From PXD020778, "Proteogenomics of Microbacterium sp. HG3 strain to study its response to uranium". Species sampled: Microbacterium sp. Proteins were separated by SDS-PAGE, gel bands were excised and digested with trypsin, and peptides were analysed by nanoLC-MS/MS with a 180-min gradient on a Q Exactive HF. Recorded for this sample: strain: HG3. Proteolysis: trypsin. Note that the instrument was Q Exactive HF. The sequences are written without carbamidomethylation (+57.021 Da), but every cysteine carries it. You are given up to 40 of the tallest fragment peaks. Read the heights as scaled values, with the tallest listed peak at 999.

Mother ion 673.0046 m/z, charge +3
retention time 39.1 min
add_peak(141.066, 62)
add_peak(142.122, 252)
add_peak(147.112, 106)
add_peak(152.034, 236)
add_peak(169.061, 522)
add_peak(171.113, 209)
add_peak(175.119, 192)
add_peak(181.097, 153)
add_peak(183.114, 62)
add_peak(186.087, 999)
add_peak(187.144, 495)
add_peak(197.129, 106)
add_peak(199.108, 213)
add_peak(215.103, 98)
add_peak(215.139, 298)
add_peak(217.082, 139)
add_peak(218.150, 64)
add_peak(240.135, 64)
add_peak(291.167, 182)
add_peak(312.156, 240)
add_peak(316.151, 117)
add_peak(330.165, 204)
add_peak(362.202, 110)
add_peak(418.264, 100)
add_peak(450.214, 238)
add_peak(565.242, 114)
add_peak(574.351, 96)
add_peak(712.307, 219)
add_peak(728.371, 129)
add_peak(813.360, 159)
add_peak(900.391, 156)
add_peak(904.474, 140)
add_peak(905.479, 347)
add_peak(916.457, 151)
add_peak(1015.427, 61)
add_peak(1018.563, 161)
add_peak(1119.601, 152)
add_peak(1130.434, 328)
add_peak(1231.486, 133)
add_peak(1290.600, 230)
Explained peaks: y(1) 147.112, b(2)-NH3 169.061, b(2) 186.087, y(3) 291.167, int VDT 316.151, y(4) 362.202, y(7) 728.371, y(17)^2+ 916.457, y(12) 1290.600
Sequences that fit: {"GQVDTLLGDDFKTQHASGK": "probable, 90%"}
Modifications: none | Formula: C86H137N25O31 | Calculated mass: 2015.9912 Da | Precursor mass error: +0.4 ppm | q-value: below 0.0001 | Precursor neutral mass: 2015.992 Da
Likely co-fragmented peptide: LTDDSTFDGMSR/2 at m/z 672.79, with y(1) 175.119, b(2) 215.139, b(3) 330.165, y(4) 450.214, y(5) 565.242, y(6) 712.307, y(7) 813.360, y(8) 900.391, y(10) 1130.434, y(11) 1231.486